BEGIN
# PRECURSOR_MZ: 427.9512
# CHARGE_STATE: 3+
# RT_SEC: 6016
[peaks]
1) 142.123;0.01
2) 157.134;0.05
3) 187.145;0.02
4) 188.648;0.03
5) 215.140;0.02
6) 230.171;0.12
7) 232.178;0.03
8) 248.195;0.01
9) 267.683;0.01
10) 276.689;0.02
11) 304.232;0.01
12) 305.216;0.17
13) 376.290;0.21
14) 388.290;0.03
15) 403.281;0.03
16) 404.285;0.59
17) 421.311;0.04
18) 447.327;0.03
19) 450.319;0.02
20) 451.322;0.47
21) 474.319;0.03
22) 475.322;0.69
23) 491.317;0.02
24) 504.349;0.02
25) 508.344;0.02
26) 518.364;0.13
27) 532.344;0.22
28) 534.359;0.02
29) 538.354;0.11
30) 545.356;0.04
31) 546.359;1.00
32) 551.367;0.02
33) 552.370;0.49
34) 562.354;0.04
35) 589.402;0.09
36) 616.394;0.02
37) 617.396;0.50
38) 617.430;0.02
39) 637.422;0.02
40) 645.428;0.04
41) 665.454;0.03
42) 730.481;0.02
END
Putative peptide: (+304.21)-VAAAITK(+304.21) [0.80] / (+304.21)-VAAALTK(+304.21) [0.20]
I/L variants: identical fragment masses.
Annotated peaks under the best match: 546.359 -> b3, 475.322 -> b2, 404.285 -> b1, 617.396 -> b4, 552.370 -> y2, 451.322 -> y1, 376.290 -> a1, 305.216 -> intact tag, 518.364 -> a3, 589.402 -> a4, 447.327 -> a2, 665.454 -> y3, 215.140 -> int IT, 534.359 -> y2-H2O, 187.145 -> int IT-CO, 276.689 -> y2^2, 730.481 -> b5, 267.683 -> y2-H2O^2

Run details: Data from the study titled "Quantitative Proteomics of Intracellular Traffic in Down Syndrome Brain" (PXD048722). Species: Mus musculus. Experimental condition: strain: Ts65Dn x B6C3F1 offspring; material: cerebral cortex synaptic fraction; extract: Triton-insoluble synaptic fraction. Proteins were subjected to digestion with trypsin. The mass spectrometer used for acquisition was Orbitrap Fusion.